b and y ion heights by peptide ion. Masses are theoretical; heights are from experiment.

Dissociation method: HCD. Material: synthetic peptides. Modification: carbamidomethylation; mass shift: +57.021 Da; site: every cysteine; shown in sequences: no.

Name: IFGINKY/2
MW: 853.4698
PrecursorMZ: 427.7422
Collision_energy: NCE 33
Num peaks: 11
182.081 101 y1
261.160 256 b2
269.155 40 y4++
310.176 999 y2
318.181 324 b3
371.200 52 y6++
424.219 746 y3
431.265 113 b4
537.303 78 y4
594.325 879 y5
741.393 623 y6

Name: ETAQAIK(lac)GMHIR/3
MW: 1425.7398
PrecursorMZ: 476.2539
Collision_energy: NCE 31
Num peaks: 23
175.119 493 y1
213.135 9 y3++
231.098 62 b2
278.655 11 y4++
288.203 228 y2
307.166 223 y5++
407.224 677 y6++
407.719 245 b7++
425.262 232 y3
430.193 29 b4
436.230 19 b8++
463.766 332 y7++
499.284 411 y8++
501.230 5 b5
556.302 89 y4
563.313 44 y9++
598.832 115 y10++
613.324 999 y5
614.314 229 b6
813.440 436 y6
814.430 238 b7
926.524 105 y7
997.561 126 y8

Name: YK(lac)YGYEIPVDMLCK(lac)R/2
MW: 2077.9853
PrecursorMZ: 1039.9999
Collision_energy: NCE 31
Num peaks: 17
175.119 137 y1
364.187 999 b2
375.235 38 y2
527.250 212 b3
584.271 84 b4
747.335 73 b5
779.390 2 y5
876.377 96 b6
894.417 8 y6
952.944 3 b14++
989.461 88 b7
993.486 4 y7
1086.514 9 b8
1090.538 2 y8
1300.610 2 b10
1431.650 1 b11
1552.750 96 y12

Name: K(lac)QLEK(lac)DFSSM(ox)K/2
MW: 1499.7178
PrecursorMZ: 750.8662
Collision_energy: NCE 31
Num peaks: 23
147.113 133 y1
294.148 118 y2
308.144 2 y5++
329.182 999 b2
381.180 206 y3
442.266 221 b3
443.729 19 b6++
468.212 186 y4
571.309 93 b4
586.779 3 y9++
604.296 15 b9++
615.281 177 y5
650.808 20 y10++
677.813 9 b10++
730.308 197 y6
771.425 25 b5
886.452 54 b6
930.424 249 y7
1033.520 16 b7
1059.466 328 y8
1120.552 5 b8
1172.550 478 y9
1300.609 69 y10

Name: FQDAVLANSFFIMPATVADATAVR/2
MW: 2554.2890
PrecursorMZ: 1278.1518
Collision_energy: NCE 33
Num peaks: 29
175.119 125 y1
274.187 26 y2
276.134 190 b2
345.224 42 y3
391.161 301 b3
446.272 33 y4
462.198 218 b4
517.309 500 y5
561.267 86 b5
632.336 44 y6
674.351 37 b6
703.373 94 y7
745.388 32 b7
802.442 42 y8
859.431 12 b8
903.489 57 y9
946.463 26 b9
974.527 54 y10
1071.579 999 y11
1093.531 13 b10
1202.620 680 y12
1204.618 47 y23++
1315.704 354 y13
1462.772 391 y14
1609.841 222 y15
1696.873 159 y16
1810.916 218 y17
1881.953 179 y18
1995.037 100 y19

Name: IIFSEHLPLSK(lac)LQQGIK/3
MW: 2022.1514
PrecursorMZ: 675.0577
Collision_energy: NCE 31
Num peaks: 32
147.113 323 y1
227.175 606 b2
260.197 93 y2
317.218 136 y3
364.192 25 b6++
374.244 42 b3
420.734 12 b7++
445.277 90 y4
461.276 12 b4
487.287 27 y8++
569.319 48 b10++
573.336 235 y5
590.318 100 b5
592.356 79 y10++
669.377 47 b11++
686.420 173 y6
717.427 12 y12++
727.377 151 b6
781.949 32 y13++
825.465 91 y14++
840.461 113 b7
882.488 21 b15++
886.536 167 y7
898.999 383 y15++
937.514 86 b8
955.541 193 y16++
973.568 127 y8
1050.598 17 b9
1086.652 39 y9
1183.704 999 y10
1296.789 97 y11
1337.746 27 b11